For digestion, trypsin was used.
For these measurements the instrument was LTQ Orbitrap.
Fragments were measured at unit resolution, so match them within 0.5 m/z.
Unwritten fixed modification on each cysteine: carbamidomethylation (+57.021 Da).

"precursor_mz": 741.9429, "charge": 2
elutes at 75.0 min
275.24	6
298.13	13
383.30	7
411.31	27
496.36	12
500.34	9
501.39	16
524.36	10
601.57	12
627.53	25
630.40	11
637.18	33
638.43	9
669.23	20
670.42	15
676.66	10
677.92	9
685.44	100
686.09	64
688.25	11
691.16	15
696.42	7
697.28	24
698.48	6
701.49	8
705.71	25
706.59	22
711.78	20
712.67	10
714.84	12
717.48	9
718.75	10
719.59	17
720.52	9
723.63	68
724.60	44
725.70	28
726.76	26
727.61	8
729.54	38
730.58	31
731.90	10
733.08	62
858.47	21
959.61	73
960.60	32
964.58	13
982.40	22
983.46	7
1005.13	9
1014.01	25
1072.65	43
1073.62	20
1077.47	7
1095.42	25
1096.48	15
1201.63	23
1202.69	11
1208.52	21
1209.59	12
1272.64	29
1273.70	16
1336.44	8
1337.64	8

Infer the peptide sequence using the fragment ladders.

A neutral mass of 1481.871 Da follows from the precursor at m/z 741.9429 with charge 2+.

y fragments, read from the C-terminus, starting with one water and one proton (19.018):
y2 275.24: +256.22 = possibly K/Q + K/Q
y4 501.39: +226.15 = a gap that fits E + P, or L/I + L/I (order open)
y5 630.40: +129.01 = E
y6 729.54: +99.14 = V
y7 858.47: +128.93 = E
y8 959.61: +101.14 = T
y9 1072.65: +113.04 = L/I
y10 1201.63: +128.98 = E
y11 1272.64: +71.01 = A
What remains between the final y ion and the whole peptide (MH+)? 210.24 = a gap that fits L/I + P (order open)

From the N-terminus, the b series, with one proton (1.007) as its origin:
b? 411.31: +410.30 = an unread stretch
b? 524.36: +113.05 = L/I
b? 982.40: +458.04 = an unread stretch
b? 1095.42: +113.02 = L/I
b? 1208.52: +113.10 = L/I
From the last b ion up to MH+ less water: 256.35 = possibly K/Q + K/Q

So far the sequence reads [gap 210.24]AELTEVELL[gap 256.22], with masses in place of the unread parts. Mass does not tell L from I, so L stands for either.

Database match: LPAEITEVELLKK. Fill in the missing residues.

210.24 = LP (calculated 210.137)
256.22 = KK (calculated 256.190)
Peptide mass: 1481.870 Da (calculated).

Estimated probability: 0.99
Peaks accounted for: 685.44 y12^2+ | 959.61 y8 | 733.08 p-18^2+ | 1072.65 y9 | 729.54 y6 | 637.18 y11^2+ | 960.60 y8 M+1 | 1272.64 y11 | 411.31 b4 | 1095.42 b10 | 1201.63 y10 | 982.40 b9 | 858.47 y7 | 1208.52 b11 | 1073.62 y9 M+1 | 1273.70 y11 M+1 | 501.39 y4 | 1096.48 b10 M+1 | 964.58 b9-18 | 601.57 y10^2+ | 496.36 a5 | 1209.59 b11 M+1 | 1202.69 y10 M+1 | 630.40 y5 | 524.36 b5 | 1077.47 b10-18 | 383.30 a4 | 983.46 b9 M+1 | 275.24 y2